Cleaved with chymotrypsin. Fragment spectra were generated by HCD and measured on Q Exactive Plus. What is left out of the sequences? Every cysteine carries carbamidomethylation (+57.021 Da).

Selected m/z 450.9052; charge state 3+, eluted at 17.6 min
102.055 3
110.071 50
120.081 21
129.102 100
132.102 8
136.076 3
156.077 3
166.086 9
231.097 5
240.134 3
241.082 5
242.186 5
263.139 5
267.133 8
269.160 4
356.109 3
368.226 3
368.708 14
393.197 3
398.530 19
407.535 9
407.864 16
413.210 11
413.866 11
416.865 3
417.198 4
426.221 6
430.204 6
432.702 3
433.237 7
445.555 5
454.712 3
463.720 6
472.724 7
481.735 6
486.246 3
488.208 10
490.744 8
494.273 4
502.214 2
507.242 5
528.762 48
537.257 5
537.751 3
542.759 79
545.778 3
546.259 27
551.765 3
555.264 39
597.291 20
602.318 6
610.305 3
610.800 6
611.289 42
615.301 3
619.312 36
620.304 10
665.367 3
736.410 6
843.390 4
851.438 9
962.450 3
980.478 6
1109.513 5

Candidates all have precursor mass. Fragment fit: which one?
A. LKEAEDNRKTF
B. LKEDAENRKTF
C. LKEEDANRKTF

C

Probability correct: 99%
Interpreted peaks: 166.086 = y1 | 267.133 = y2 | 665.367 = y5 | 736.410 = y6 | 368.708 = y6++ | 851.438 = y7 | 426.221 = y7++ | 980.478 = y8 | 490.744 = y8++ | 1109.513 = y9 | 555.264 = y9++ | 619.312 = y10++ | 413.210 = y10+++ | 242.186 = b2 | 615.301 = b5 | 481.735 = y8-H2O++ | 546.259 = y9-H2O++ | 610.305 = y10-H2O++ | 610.800 = y10-NH3++ | 597.291 = b5-H2O | 502.214 = KEED internal | 102.055 = imm(E) | 120.081 = imm(F)